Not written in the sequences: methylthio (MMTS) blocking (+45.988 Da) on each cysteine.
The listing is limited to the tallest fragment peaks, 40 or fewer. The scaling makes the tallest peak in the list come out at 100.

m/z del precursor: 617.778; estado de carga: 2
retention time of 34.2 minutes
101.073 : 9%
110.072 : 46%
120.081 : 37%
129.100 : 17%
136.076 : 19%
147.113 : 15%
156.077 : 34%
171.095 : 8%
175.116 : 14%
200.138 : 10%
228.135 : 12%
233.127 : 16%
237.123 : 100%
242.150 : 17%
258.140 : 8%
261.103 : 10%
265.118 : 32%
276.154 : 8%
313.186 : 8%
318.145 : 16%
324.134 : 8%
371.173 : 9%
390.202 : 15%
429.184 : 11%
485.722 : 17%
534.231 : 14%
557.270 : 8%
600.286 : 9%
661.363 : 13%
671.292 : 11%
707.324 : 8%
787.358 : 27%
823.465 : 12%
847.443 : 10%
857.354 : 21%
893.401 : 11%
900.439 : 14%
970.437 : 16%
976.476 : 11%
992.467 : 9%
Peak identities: 156.077: y1 | 371.173: y3 | 534.231: y4 | 671.292: y5 | 857.354: y7 | 429.184: y7^2 | 970.437: y8 | 485.722: y8^2 | 265.118: b2 | 237.123: a2 | 110.072: immonium H | 136.076: immonium Y
Leading candidate: TYLGEHYNTH
Conf.: almost certain
Alternatives: none close
Theoretical neutral mass: 1233.5415 Da; Matched intensity: 48%; Bond coverage: 6 of 9; Protein's organism: Gallus gallus; Precursor neutral mass: 1233.541 Da; Order not fixed by the main ion series: T1-Y2, G4-E5, N8-T9

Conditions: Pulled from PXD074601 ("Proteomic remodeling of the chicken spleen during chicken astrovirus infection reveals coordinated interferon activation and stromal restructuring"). The sample analysed here came from Gallus gallus. Sample conditions: strain: specific-pathogen-free White Leghorn; material: spleen; time: 4 days post-infection. Proteins were cut into peptides with trypsin. For these measurements the instrument was Q Exactive.